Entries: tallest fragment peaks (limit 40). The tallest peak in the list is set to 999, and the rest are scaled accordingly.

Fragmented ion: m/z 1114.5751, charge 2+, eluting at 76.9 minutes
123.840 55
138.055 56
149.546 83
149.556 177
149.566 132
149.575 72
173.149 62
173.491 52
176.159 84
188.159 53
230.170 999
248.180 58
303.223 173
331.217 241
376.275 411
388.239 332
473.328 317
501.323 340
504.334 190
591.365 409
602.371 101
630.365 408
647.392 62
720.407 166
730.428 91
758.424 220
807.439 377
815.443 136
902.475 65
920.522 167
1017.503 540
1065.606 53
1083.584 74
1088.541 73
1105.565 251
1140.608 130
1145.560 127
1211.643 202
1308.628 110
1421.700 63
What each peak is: 376.275 (y1+), 504.334 (y2+), 591.365 (y3+), 720.407 (y4+), 807.439 (y5+), 920.522 (y6+), 1083.584 (y7+), 1140.608 (y8+), 1211.643 (y9+), 331.217 (b1+), 388.239 (b2+), 501.323 (b3+), 630.365 (b4+), 758.424 (b5+), 815.443 (b6+), 902.475 (b7+), 1017.503 (b8+), 1088.541 (b9+), 1145.560 (b10+), 1308.628 (b11+), 1421.700 (b12+), 303.223 (a1+), 473.328 (a3+), 602.371 (a4+), 730.428 (a5+), 1105.565 (precursor-H2O++), 230.170 (whole tag)
Interpretation: [+229.1629]-TGIEQGSDAGYLSESQK[+229.1629]
Match confidence: 0.99
Mods: a TMT 6/10/11-plex tag on the N-terminus and a TMT 6/10/11-plex tag on K17
Share of listed intensity explained: 87%

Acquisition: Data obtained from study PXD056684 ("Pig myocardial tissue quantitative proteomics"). The sample was obtained from Sus scrofa domesticus. Conditions of this sample: strain: Large White; material: myocardial tissue. Protein cleavage by trypsin. The instrument in this experiment was Orbitrap Fusion; ions were fragmented by HCD.